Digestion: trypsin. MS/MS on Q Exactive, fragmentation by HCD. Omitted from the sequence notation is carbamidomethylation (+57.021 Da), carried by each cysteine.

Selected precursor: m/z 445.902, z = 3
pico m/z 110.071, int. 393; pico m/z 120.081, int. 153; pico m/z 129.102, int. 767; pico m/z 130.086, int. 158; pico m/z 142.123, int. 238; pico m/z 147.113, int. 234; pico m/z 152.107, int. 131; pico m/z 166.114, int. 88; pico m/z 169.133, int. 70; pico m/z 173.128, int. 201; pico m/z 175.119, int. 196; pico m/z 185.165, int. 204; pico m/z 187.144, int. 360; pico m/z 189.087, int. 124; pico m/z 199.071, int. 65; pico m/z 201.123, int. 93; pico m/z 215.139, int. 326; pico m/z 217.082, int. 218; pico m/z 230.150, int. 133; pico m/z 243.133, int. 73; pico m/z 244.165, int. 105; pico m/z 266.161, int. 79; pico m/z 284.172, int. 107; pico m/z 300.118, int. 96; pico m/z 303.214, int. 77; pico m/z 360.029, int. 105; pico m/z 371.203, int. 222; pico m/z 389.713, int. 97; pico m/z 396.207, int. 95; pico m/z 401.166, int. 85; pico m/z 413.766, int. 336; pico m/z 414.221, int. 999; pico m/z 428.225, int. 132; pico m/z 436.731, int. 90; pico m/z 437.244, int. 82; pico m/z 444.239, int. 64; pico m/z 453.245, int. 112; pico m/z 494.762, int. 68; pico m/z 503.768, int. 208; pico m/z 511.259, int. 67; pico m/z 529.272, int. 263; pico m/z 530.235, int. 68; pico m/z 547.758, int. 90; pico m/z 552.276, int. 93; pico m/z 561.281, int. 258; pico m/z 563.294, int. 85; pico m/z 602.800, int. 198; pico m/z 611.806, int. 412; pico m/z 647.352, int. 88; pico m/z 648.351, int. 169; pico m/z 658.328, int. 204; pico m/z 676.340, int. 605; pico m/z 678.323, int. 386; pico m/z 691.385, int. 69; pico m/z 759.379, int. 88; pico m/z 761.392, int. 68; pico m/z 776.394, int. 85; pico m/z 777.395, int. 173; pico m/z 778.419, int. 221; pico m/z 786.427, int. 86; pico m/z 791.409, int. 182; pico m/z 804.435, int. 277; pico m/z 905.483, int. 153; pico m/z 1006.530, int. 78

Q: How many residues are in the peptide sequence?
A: The peptide has 12 residues.

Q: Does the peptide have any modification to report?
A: No, none.

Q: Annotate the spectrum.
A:
y1 +K 147.113
y2 +H 284.172
y3 +S 371.203
y4 +G 428.225
y5 +T 529.272
y6 +F 676.340
y7 +K 804.435
y8 +T 905.483
y8^2 453.245
y9 +T 1006.530
y9^2 503.768
y10^2 +D 561.281
y11^2 +T 611.806
b2 +LT 215.139
y1-H2O 129.102
y1-NH3 130.086
y2-H2O 266.161
y5-H2O 511.259
y6-H2O 658.328
y7-H2O 786.427
y8-H2O^2 444.239
y9-H2O^2 494.762
y10-H2O^2 552.276
y11-H2O^2 602.800
a2 187.144
int TD-CO 189.087
int TD-H2O 199.071
int TD 217.082
int TK 230.150
imm(H) 110.071
imm(F) 120.081

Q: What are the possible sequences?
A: LTDTTKFTGSHK [very strong, 99%]

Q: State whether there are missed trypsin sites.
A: 1, on the C-terminal side of K6.

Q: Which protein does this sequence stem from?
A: Tubulin polymerization-promoting protein (TPPP, O94811), residues 166 to 177.

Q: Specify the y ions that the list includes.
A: y1, y2, y3, y4, y5, y6, y7, y8, y9, y10 and y11.

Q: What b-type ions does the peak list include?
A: b2.